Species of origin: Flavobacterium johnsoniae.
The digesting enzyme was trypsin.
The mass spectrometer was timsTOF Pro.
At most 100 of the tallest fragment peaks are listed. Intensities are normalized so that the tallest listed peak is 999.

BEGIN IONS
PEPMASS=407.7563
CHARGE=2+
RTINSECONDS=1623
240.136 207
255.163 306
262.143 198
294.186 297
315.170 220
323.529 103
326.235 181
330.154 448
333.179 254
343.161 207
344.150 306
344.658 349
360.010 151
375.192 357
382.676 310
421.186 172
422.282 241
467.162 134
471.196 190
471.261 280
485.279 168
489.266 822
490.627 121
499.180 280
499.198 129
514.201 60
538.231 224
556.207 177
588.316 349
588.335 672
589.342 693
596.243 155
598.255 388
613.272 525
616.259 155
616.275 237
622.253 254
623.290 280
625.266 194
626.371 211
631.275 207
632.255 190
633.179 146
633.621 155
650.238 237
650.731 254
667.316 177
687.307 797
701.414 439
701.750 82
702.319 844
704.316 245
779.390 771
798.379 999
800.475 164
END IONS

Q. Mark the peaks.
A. y2 = 262.143, y3 = 333.179, y5 = 489.266, y6 = 588.335, y7 = 701.414, y3-H2O = 315.170, y5-H2O = 471.261

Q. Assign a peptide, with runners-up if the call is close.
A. IIVVGADK - near certain, 99%

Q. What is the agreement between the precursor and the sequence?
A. Using the theoretical m/z of 407.7553, one obtains an error of +2.5 ppm.

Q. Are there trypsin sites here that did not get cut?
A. Zero.